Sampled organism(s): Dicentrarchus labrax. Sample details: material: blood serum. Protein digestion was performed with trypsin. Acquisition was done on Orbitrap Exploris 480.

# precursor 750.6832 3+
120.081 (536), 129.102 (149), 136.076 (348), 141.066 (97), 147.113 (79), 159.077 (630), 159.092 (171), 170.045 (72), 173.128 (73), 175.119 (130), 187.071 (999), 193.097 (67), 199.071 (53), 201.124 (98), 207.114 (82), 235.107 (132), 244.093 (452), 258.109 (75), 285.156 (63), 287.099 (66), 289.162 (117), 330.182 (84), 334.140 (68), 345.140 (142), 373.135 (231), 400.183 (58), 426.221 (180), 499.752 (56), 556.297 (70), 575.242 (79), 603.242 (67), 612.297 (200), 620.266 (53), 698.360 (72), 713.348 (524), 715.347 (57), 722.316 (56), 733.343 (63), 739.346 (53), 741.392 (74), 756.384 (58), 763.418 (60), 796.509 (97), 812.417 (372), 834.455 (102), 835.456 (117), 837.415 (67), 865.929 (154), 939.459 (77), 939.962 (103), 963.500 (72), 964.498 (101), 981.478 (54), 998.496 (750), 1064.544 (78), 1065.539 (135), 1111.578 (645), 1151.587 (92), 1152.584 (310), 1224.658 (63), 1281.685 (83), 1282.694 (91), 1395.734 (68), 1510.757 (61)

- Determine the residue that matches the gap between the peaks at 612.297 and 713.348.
  The match is threonine (T): gap 101.051, residue mass 101.048.

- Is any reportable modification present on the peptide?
  No modifications to list.

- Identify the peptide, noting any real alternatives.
  1) DAGEFGYDNGIIWVTWHNR, 99%

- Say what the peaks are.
  120.081 -> F immonium; 136.076 -> Y immonium; 159.077 -> a2; 159.092 -> W immonium; 173.128 -> VT-CO internal; 175.119 -> y1; 187.071 -> b2; 201.124 -> VT internal; 244.093 -> b3; 258.109 -> AGE internal; 285.156 -> NGI internal; 287.099 -> DNG internal; 289.162 -> y2; 334.140 -> GEF internal; 345.140 -> a4; 373.135 -> b4; 400.183 -> DNGI internal; 426.221 -> y3; 499.752 -> y7 2+; 556.297 -> y8 2+; 612.297 -> y4; 713.348 -> y5; 812.417 -> y6; 837.415 -> y13 2+; 865.929 -> y14 2+; 939.459 -> y15 2+; 939.962 -> y15 2+ isotope; 998.496 -> y7; 1111.578 -> y8; 1224.658 -> y9; 1281.685 -> y10; 1282.694 -> y10 isotope; 1395.734 -> y11; 1510.757 -> y12
Another precursor seems to contribute: FSISTEASLDSTLK, charge 2, m/z 749.88; its peaks: 147.113 -> y1; 235.107 -> b2; 763.418 -> y7; 834.455 -> y8; 963.500 -> y9; 1064.544 -> y10; 1151.587 -> y11